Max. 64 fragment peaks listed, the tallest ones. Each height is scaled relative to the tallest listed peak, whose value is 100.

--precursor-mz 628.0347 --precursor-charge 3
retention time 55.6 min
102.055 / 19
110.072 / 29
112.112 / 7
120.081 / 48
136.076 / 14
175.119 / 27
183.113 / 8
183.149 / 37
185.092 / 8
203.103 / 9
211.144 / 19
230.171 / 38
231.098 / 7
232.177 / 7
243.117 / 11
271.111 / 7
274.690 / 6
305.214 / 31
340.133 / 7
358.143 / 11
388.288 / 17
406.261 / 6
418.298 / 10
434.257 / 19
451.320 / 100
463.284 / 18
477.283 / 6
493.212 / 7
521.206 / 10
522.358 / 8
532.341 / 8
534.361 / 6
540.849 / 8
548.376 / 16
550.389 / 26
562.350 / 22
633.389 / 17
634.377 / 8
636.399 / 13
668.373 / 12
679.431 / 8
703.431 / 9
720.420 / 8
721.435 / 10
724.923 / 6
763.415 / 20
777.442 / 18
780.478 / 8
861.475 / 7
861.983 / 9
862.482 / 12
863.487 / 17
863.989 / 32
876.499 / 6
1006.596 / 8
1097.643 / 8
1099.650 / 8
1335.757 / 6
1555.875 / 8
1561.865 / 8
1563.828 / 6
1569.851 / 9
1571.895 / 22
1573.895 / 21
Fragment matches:
* 175.119 = y1 +R
* 1006.596 = y6
* 1335.757 = y9 +SEI
* 724.923 = y10 2+ +L
* 434.257 = b1 +[TMTpro]-E
* 634.377 = b3 +LS
* 763.415 = b4 +E
* 876.499 = b5 +I
* 406.261 = a1
* 102.055 = imm(E)
* 305.214 = tag ion
Peptide call: [TMTpro]-ELSEIAEQAK[TMTpro]R
Est. probability: 90%
Next best: none in contention
Modifications: a TMTpro tag on the N-terminus and a TMTpro tag on K10 | Molecular formula: C69[13C]14H142N18[15N]4O26 | Monoisotopic mass: 1881.0817 Da | Mass error: +0.3 ppm | Explained intensity: 16% | Cleavages seen: 6 of 10 | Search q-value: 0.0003 | Neutral mass: 1881.082 Da | Residues the ladder does not order: A6-K10

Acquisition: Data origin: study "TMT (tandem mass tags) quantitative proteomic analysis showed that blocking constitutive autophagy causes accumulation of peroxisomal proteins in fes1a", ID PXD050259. The sample under study is from Arabidopsis thaliana. Recorded for this sample: material: seedlings; medium: MS solid medium. The protease used was trypsin. MS/MS on Q Exactive HF, fragmentation by HCD.